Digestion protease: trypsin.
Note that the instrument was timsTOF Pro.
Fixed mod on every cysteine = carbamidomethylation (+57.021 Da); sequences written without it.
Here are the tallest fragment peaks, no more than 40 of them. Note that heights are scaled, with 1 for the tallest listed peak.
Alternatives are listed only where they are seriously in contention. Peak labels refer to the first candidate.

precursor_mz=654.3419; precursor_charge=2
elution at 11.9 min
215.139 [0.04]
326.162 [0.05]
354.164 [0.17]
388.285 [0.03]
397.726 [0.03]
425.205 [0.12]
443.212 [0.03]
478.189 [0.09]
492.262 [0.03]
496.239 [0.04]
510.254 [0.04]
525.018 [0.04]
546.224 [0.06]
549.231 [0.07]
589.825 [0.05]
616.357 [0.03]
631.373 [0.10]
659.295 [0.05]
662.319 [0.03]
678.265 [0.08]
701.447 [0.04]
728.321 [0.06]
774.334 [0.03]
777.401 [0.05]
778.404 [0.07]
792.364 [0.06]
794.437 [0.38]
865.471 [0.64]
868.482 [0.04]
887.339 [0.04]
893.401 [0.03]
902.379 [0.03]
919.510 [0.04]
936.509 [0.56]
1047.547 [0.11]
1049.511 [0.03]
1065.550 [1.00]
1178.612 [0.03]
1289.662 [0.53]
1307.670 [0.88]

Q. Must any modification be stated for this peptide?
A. Nope.

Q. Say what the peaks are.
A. y3 (388.29), y5 (631.37), y6 (794.44), y6(2+) (397.73), y7 (865.47), y8 (936.51), y9 (1065.55), y10(2+) (589.83), b4 (443.21), y6-NH3 (777.40), y9-H2O (1047.55), b3-H2O (354.16), b4-H2O (425.21), b5-H2O (496.24), b6-H2O (659.30), b7-NH3 (774.33), b8-H2O (902.38), a2 (215.14), p (1307.67), internal AYNE (478.19)

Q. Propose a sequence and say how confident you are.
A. EIEAAYNELKK (prob. 0.99)

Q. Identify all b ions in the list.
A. b4.

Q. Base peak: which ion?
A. m/z 1065.550: y9, the last 9 residues (EAAYNELKK), charge 1+.